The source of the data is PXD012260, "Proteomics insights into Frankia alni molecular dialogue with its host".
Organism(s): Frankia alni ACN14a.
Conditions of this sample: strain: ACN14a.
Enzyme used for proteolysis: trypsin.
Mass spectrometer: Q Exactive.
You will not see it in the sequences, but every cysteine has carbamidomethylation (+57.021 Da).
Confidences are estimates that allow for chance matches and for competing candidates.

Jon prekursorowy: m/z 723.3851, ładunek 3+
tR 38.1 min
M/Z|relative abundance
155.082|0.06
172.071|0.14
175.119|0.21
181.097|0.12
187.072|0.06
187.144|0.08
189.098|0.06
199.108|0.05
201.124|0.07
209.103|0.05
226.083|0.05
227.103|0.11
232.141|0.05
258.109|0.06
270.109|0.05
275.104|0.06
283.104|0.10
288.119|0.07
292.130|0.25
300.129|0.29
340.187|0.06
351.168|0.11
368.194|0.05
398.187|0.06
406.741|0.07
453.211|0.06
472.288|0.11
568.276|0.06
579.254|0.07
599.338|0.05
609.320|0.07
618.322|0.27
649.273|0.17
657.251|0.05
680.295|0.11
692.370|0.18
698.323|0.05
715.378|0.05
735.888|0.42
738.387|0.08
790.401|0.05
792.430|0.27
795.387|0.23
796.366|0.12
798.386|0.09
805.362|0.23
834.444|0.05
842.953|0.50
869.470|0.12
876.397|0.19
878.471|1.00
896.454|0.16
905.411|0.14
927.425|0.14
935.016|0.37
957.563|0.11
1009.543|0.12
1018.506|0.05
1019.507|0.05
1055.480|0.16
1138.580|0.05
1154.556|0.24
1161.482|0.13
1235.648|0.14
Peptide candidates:
1. GNQIATLSGEQNREVVPLSR [confident, 99%]
Calculated mass: 2167.1345 Da
Error: -0.5 ppm
Intensity explained: 46%
Cleavages seen: 10 of 19
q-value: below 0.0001
From protein: PASTA domain-containing protein (FRAAL6546, Q0RBL5)
Precursor neutral mass: 2167.133 Da
Order taken from the database: G1-N2, G9-E10, Q11-V16, P17-S19
Fragment matches: 878.471 y16²⁺, 842.953 y15²⁺, 735.888 y13²⁺, 935.016 y17²⁺, 300.129 b3, 792.430 y14²⁺, 175.119 y1, 692.370 y12²⁺, 172.071 b2, 869.470 y16-H2O²⁺, 472.288 y4, 283.104 b3-NH3, 201.124 int(LS), 568.276 b6-NH3, 258.109 int(EQ), 187.072 int(GE), 790.401 b15-H2O²⁺, 599.338 y10²⁺, 834.444 y15-NH3²⁺
Probably co-isolated: YQVQEMVYTER, charge 2, m/z 723.34; its peaks: 292.130 b2, 798.386 y6, 927.425 y7, 1055.480 y8, 1154.556 y9